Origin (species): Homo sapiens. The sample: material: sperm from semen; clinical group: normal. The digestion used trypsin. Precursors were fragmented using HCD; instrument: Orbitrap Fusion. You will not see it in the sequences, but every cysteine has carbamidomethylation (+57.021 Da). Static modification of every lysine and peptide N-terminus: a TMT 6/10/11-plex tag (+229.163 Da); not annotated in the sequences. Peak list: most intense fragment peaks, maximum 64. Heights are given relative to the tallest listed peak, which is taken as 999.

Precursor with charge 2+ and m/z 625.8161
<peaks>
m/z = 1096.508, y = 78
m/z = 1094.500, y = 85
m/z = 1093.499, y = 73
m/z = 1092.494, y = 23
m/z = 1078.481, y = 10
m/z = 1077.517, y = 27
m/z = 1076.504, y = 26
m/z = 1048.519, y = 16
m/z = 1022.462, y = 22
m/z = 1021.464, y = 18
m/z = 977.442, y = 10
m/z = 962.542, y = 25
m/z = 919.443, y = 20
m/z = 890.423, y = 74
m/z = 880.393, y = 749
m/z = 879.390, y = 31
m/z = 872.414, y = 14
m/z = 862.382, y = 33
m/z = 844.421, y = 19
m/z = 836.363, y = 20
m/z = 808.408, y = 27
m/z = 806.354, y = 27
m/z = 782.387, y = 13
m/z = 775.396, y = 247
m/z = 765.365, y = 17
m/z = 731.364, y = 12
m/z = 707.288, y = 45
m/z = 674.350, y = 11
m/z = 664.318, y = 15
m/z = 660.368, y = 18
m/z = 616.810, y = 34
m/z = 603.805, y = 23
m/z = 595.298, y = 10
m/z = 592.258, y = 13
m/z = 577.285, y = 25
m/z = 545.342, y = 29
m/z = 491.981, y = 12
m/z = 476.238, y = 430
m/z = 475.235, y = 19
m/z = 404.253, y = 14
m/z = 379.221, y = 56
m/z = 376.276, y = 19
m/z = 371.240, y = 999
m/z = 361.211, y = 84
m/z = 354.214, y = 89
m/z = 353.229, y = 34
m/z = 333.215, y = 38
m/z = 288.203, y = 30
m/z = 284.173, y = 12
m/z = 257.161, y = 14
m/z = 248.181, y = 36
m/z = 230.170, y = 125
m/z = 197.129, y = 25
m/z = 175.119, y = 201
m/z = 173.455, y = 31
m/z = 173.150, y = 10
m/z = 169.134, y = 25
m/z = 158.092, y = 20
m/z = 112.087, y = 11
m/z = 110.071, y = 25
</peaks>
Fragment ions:
175.12  y1 +R
371.24  y3 +PV
674.35  y6 +STD
775.40  y7 +T
890.42  y8 +D
361.21  b1 +M
476.24  b2 +D
577.29  b3 +T
664.32  b4 +S
765.37  b5 +T
880.39  b6 +D
977.44  b7 +P
1076.50  b8 +V
158.09  y1-NH3
257.16  y2-NH3
353.23  y3-H2O
354.21  y3-NH3
872.41  y8-H2O
862.38  b6-H2O
333.22  a1
1048.52  a8
616.81  p-H2O^2
169.13  internal PV-CO
197.13  internal PV
112.09  immonium R-NH3
230.17  cleaved tag
Call: MDTSTDPVR
Confidence in the match: 99%
Modifications: only the fixed ones | Calculated monoisotopic mass: 1249.6175 Da | Mass error: +0.1 ppm | Share of listed intensity explained: 78% | Backbone bonds with an ion: 8 of 8 | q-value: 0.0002 | From protein: A-kinase anchor protein 3 (AKAP3, O75969) | Residues the ladder does not order: none
Apparently also in the isolation window: SCDDVITGR (2+), giving y5 545.34, b3 592.26, y6 660.37, b4 707.29, b5 806.35, b6 919.44, b8 1077.52